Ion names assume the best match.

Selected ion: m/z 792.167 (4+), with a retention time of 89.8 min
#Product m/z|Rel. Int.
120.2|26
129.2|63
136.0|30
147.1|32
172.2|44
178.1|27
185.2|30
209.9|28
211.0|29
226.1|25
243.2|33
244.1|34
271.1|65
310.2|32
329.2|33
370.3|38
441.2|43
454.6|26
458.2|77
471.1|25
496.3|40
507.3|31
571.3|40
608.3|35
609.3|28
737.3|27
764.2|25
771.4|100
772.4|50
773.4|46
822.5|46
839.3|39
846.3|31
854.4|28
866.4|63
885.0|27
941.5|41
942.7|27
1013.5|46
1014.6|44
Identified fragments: y4 (507.3); y5 +T (608.3); y6 +Y (771.4); y8 +GI (941.5); y8^2 (471.1); b2 +GN (172.2); b3 +V (271.1); b4 +V (370.3); a3 (243.2); imm(Y) (136.0); y6 13C (772.4); y8 13C (942.7)
Sequence: GNVVVTNIAQLVIYNAQLQDAGIYTC(cam)TAR, probability 90%
PTMs: carbamidomethylation on C26 | Theoretical neutral mass: 3164.6288 Da | Explained intensity: 33% | Backbone bonds with an ion: 7 of 28 | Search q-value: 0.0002 | Protein: WAP, Kazal, immunoglobulin, Kunitz and NTR domain-containing protein 2 (WFIKKN2, Q8TEU8) | Organism: Homo sapiens | Neutral mass: 3164.639 Da

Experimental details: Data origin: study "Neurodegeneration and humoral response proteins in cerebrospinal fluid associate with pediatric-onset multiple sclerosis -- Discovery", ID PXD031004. Sample species: Homo sapiens. Peptides were generated by digestion with trypsin. The measurements were made on Orbitrap Fusion. Fragment masses are of low resolution, good to about 0.5 m/z.